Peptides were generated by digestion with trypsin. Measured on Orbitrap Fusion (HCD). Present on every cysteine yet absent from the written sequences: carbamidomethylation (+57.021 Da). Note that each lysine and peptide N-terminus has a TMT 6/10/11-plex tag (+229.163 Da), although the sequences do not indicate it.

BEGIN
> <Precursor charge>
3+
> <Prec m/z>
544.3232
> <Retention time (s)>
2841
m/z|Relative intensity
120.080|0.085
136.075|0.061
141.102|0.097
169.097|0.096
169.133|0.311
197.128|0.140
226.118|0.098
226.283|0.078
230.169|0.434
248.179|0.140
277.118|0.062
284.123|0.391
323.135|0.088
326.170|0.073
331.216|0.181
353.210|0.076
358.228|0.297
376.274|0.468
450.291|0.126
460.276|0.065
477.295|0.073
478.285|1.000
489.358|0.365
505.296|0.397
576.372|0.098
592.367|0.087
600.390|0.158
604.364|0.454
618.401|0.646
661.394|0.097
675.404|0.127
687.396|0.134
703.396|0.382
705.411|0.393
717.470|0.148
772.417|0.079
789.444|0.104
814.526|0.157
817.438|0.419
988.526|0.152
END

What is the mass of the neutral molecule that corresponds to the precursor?
1629.948 Da, where the mass equals 3 times (m/z − 1.00728).

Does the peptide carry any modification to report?
No, nothing to report.

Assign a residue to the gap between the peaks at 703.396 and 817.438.
The match is asparagine (N): gap 114.042, residue mass 114.043.

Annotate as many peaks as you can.
120.080 F immonium
169.133 internal PV-CO
197.128 internal PV
226.118 internal PQ
230.169 cleaved tag
326.170 internal PVE
331.216 b1
376.274 y1
450.291 a2
460.276 b2-H2O
478.285 b2
489.358 y2
600.390 y3-H2O
618.401 y3
675.404 a4
703.396 b4
717.470 y4
789.444 a5
814.526 y5
817.438 b5

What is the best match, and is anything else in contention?
TFPQNPVELK
P(correct): 99%

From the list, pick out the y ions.
y1, y2, y3, y4 and y5.

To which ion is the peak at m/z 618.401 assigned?
That's y3 at m/z 618.401, in other words the last 3 residues (ELK), charge 1+.

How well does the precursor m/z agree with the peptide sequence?
theoretical_mz=544.3238; error=-1.1 ppm.